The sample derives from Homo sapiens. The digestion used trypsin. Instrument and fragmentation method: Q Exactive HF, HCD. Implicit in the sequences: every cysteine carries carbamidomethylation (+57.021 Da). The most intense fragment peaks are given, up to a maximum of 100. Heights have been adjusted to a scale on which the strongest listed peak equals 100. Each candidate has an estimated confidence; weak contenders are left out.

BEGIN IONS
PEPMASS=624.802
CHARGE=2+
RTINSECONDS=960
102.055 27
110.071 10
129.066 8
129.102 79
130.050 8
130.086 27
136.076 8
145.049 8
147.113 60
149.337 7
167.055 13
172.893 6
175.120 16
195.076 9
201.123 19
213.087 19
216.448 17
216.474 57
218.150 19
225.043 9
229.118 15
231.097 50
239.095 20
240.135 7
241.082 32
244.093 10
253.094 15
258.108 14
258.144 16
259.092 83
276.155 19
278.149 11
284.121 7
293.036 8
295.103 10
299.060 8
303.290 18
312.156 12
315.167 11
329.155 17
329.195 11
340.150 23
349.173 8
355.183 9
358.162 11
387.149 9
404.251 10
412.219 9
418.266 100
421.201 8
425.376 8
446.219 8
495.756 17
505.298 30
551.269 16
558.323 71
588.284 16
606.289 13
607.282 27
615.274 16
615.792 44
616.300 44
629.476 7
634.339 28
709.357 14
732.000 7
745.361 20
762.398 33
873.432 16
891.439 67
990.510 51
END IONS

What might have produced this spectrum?
EEVEQETKEK
ID confidence: 99%

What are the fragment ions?
a1: 102.055
y1-H2O: 129.102
y1-NH3: 130.086
y1: 147.113
internal-EV-CO: 201.123
internal-EV: 229.118
a2: 231.097
b2-H2O: 241.082
internal-EQ: 258.108
y2-H2O: 258.144
b2: 259.092
y2: 276.155
b3-H2O: 340.150
b3: 358.162
internal-EQE: 387.149
y3: 404.251
y8++: 495.756
y4: 505.298
y9-H2O++: 551.269
precursor-H2O++: 615.792
y5: 634.339
y6: 762.398
y7-H2O: 873.432
y7: 891.439
y8: 990.510

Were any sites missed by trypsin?
1, C-terminal to K8.

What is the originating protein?
Neurofilament medium polypeptide (NEFM, P07197), residues 810 to 819.